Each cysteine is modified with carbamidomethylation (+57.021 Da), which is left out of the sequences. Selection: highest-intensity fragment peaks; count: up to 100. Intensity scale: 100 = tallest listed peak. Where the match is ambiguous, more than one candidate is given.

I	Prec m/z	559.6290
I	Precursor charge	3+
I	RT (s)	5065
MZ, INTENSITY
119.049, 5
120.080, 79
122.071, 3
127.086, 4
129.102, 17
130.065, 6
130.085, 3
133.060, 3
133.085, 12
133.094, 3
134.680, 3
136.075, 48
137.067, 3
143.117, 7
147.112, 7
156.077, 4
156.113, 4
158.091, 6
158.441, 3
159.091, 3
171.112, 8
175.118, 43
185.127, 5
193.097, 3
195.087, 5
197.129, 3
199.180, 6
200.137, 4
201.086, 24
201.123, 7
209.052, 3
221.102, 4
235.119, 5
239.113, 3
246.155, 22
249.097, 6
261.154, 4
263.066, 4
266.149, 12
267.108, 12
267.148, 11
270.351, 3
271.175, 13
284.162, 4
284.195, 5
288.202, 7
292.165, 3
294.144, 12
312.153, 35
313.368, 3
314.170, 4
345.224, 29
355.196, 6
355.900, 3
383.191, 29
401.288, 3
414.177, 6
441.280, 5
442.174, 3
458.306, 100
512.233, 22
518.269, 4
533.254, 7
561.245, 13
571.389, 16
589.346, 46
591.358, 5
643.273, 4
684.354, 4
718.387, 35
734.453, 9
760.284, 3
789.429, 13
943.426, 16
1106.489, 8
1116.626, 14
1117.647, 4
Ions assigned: y1 175.118; y2 288.202; y3 401.288; y4 458.306; y5 571.389; y6 734.453; y10 1116.626; b4 561.245; b8 943.426; b9 1106.489; y1-NH3 158.091; y2-NH3 271.175; y4-NH3 441.280; a2 267.148; internal GL-CO 143.117; internal GL 171.112; internal HP 235.119; internal EH-CO 239.113; internal EH-H2O 249.097; internal EH 267.108; internal IGI 284.195; internal PGLD 383.191; internal FEH 414.177; immonium F 120.080; immonium Y 136.075
Match: FFEHPGLDYIGILR
Certainty: confident, 99%
Modified residues: none; Formula: C81H117N19O20; Calculated monoisotopic mass: 1675.8722 Da; From protein: Penicillin-binding protein 1A (mrcA, A0A0K2GID9); Measured neutral mass: 1675.865 Da; Residues whose order the peaks leave open: F1-H4, P5-D8

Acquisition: The biological material was derived from Nitrospira moscoviensis. The sample: run type: fraction series; strain: M-1; genome: NZ_CP011801.1; material: cells; medium: NOB mineral salts medium with nitrite; setting: membrane bioreactor, steady state; extract: soluble protein fraction, high pH reversed-phase fractionated; fraction: high pH fraction 6. Protein digestion was performed with trypsin. Acquisition was done on Q Exactive.